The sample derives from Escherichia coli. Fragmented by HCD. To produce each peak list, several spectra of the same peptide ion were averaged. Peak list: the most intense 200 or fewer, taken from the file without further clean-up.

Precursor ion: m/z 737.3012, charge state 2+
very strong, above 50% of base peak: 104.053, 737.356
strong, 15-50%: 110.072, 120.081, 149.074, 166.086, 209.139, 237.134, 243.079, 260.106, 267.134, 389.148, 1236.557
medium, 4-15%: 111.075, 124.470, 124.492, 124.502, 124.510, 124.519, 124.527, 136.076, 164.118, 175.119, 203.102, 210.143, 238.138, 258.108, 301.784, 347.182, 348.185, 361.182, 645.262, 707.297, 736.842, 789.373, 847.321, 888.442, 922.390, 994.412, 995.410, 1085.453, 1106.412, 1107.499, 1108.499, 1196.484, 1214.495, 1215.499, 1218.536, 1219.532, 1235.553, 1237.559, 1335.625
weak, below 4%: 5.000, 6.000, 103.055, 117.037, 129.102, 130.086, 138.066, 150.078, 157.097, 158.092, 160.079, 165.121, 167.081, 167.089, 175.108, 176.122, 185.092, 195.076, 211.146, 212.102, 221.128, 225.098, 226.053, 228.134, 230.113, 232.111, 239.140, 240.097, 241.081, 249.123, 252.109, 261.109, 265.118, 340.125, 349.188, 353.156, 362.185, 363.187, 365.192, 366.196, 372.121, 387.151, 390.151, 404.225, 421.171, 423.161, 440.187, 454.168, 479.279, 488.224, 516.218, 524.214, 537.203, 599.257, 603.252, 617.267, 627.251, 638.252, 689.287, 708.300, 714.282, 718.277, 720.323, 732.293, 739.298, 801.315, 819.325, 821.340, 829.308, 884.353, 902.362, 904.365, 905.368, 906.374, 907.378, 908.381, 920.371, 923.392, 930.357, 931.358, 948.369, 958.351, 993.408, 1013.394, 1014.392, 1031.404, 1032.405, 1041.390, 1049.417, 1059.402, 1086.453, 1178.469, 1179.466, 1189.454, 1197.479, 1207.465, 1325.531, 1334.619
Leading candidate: MQEYTNHSDTTF
Estimated confidence: near certain, 99%
Modified residues: none | Source protein: Iron(3+)-hydroxamate import ATP-binding protein FhuC (fhuC, P07821) | Organism: Escherichia coli | Residues the ladder does not order: M1-Q2, S8-D9
Fragment matches:
- y1, 166.09
- y2, 267.13
- y6, 707.30
- y7, 821.34
- y8, 922.39
- y9, 1085.45
- y10, 1214.50
- b2, 260.11
- b3, 389.15
- b7, 904.37
- b9, 1106.41
- b10, 1207.47
- y2-H2O, 249.12
- y6-H2O, 689.29
- y10-H2O, 1196.48
- y11-NH3, 1325.53
- b2-NH3, 243.08
- b3-NH3, 372.12
- b10-H2O, 1189.45
- a2, 232.11
- a10, 1179.47
- internal-TT-CO, 175.11
- internal-TT-H2O, 185.09
- internal-TT, 203.10
- internal-HS, 225.10
- internal-QE-CO, 230.11
- internal-QE-H2O, 240.10
- internal-NH, 252.11
- internal-QE, 258.11
- internal-YT, 265.12
- internal-HSD, 340.13
- internal-TNH, 353.16
- internal-QEY, 421.17
- internal-TNHS, 440.19
- internal-NHSD, 454.17
- internal-YTNH, 516.22
- imm. M, 104.05
- imm. H, 110.07
- imm. F, 120.08
- imm. Y, 136.08
- imm. H isotope, 111.08
- y1 isotope, 167.09
- b2 isotope, 261.11
- b3 isotope, 390.15
- y6 isotope, 708.30
- b7 isotope, 905.37
- b7 2nd isotope, 906.37
- y8 isotope, 923.39
- y9 isotope, 1086.45
- y10-H2O isotope, 1197.48
- y10 isotope, 1215.50